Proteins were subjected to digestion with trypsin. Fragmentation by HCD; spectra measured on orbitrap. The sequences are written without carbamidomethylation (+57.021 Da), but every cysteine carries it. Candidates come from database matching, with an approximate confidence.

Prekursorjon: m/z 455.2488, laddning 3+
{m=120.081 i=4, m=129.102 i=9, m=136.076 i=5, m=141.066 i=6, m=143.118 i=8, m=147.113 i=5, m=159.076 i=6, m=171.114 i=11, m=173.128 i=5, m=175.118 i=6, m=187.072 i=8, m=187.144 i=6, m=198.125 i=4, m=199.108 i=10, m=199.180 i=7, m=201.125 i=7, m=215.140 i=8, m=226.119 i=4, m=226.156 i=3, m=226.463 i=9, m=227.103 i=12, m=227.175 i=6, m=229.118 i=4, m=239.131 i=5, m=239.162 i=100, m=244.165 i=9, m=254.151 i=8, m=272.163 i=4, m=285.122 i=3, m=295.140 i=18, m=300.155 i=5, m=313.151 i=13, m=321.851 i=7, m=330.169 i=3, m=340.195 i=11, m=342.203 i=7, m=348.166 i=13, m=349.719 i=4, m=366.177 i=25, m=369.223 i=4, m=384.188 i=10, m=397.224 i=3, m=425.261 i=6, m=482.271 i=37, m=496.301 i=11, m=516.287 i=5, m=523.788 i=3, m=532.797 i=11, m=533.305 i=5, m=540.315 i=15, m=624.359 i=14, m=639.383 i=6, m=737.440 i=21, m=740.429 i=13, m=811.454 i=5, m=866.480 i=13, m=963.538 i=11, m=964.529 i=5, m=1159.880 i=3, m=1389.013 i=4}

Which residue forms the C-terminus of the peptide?
It is arginine (R).

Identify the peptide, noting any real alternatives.
ADITPELQAHLR [firm]

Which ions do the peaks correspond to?
| m/z | ion |
|---|---|
| 159.076 | a2 |
| 175.118 | y1 |
| 187.072 | b2 |
| 272.163 | a3 |
| 300.155 | b3 |
| 369.223 | y6 2+ |
| 425.261 | y3 |
| 482.271 | y8 2+ |
| 496.301 | y4 |
| 523.788 | y9-H2O 2+ |
| 532.797 | y9 2+ |
| 624.359 | y5 |
| 737.440 | y6 |
| 866.480 | y7 |
| 963.538 | y8 |

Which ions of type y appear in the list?
y1, y3, y4, y5, y6, y7, y8 and y9.

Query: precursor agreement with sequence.
m/z (calc) = 455.2491; error = -0.7 ppm.